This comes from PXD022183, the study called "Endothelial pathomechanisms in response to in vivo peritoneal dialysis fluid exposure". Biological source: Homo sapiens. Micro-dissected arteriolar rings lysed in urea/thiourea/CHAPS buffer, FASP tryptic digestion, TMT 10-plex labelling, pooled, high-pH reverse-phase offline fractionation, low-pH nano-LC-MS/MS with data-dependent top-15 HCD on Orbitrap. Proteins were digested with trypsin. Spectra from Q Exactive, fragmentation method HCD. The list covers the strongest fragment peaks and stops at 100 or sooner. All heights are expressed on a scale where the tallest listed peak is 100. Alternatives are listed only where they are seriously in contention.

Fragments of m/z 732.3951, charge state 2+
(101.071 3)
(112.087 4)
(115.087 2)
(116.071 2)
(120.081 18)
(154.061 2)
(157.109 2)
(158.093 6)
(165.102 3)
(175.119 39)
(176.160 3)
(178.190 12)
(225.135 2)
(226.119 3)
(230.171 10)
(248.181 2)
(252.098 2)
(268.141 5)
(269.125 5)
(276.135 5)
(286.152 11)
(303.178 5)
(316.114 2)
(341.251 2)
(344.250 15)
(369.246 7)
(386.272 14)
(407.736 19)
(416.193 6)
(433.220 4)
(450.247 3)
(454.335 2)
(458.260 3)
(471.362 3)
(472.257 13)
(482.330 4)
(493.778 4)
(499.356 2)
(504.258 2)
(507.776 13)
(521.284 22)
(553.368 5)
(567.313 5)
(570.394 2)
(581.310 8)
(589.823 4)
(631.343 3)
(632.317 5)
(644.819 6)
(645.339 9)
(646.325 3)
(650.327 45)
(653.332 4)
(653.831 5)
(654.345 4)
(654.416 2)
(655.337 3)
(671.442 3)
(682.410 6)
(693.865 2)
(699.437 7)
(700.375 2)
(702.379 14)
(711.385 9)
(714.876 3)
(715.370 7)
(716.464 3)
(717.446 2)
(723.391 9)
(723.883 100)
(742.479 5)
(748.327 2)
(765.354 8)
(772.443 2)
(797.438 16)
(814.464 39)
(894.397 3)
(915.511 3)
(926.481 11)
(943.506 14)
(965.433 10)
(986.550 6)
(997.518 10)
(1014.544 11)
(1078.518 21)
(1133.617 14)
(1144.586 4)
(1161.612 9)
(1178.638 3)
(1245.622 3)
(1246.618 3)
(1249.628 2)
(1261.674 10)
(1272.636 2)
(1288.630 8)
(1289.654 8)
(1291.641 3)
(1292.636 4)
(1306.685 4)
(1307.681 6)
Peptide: (+229.16)-RLAEDEAFQR [99%]
Mods: a TMT 6/10/11-plex tag on the N-terminus; Chemical formula: C60[13C]4H103N18[15N]O20; Mass error: +1.7 ppm; Share of listed intensity explained: 72%; Backbone bonds with an ion: 9 of 9; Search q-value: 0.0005; Observed mass: 1462.776 Da; Residues the ladder does not order: none
What each peak is:
precursor-NH3²⁺	723.883
y5	650.327
b5	814.464
y1	175.119
y4	521.284
y9	1078.518
b5²⁺	407.736
F immonium	120.081
b5-NH3	797.438
a8	1133.617
b1	386.272
b6	943.506
b6²⁺	472.257
b7²⁺	507.776
y2-NH3	286.152
b7	1014.544
b6-NH3	926.481
y8	965.433
cleaved tag	230.171
b7-NH3	997.518
precursor-H2O²⁺	723.391
b8	1161.612
b9²⁺	645.339
y6	765.354
b8²⁺	581.310
b4	699.437
y1-NH3	158.093
a7	986.550
b4-NH3	682.410
b3-NH3	553.368
FQ internal	276.135
y2	303.178
y5-H2O	632.317
R-NH3 immonium	112.087
y3-NH3	433.220
b2-NH3	482.330
b8-NH3	1144.586
a6	915.511
y3	450.247
y7	894.397
Q immonium	101.071
a4	671.442
a2	471.362
AED internal	316.114
y1-H2O	157.109
y6-NH3	748.327
y4-NH3	504.258
b3	570.394
b9-NH3	1272.636
b2	499.356